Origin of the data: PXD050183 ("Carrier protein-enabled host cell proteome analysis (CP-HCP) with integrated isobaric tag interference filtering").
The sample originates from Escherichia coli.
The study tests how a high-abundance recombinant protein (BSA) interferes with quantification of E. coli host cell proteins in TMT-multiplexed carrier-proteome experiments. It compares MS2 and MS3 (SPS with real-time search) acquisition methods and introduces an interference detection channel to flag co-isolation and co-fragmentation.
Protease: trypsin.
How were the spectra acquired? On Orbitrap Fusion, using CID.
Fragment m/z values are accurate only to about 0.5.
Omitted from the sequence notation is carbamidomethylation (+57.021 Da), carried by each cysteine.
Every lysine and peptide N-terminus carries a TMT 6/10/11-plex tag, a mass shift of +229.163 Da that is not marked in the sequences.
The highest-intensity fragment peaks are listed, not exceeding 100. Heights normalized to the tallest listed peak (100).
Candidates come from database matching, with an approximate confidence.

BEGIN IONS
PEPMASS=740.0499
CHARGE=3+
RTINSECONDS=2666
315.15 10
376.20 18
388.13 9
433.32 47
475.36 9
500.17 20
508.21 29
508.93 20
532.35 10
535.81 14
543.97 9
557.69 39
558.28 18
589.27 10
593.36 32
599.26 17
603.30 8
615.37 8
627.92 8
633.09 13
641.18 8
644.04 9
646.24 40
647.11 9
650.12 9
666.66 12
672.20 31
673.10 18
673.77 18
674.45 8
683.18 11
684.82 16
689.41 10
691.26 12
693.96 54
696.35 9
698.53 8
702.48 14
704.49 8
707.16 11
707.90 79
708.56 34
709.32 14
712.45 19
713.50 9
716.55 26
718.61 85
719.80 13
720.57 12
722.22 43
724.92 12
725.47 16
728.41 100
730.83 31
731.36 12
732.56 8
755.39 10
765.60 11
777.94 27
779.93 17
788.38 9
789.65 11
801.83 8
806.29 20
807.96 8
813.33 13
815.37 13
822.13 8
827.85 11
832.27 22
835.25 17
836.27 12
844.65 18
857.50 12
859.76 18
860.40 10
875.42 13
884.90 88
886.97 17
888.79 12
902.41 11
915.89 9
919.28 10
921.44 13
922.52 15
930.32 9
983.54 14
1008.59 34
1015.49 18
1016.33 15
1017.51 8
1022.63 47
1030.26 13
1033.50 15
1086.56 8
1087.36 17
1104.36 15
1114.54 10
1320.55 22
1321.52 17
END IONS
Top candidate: GTTEGINLVANSWGNSNVR (prob. 90%)
Molecular formula: C91[13C]4H153N28[15N]O32
Calculated monoisotopic mass: 2217.1341 Da
Matched intensity: 19%
Taxon: Escherichia coli
Precursor neutral mass: 2217.128 Da
Stretches of unproven order: G1-I6, N7-L8, S16-V18
What each peak is: 388.13 [y3 or b2], 475.36 [y4], 557.69 [b9(2+)], 589.27 [y5], 593.36 [b10(2+)], 646.24 [y6], 647.11 [y6 iso1], 693.96 [b12(2+)], 788.38 [b6], 815.37 [b14(2+) or y7-17], 832.27 [y7], 902.41 [b7 or y8-17], 915.89 [y17(2+) or b16(2+)], 919.28 [y8], 1015.49 [b8], 1022.63 [b18(2+)], 1033.50 [y9], 1114.54 [b9]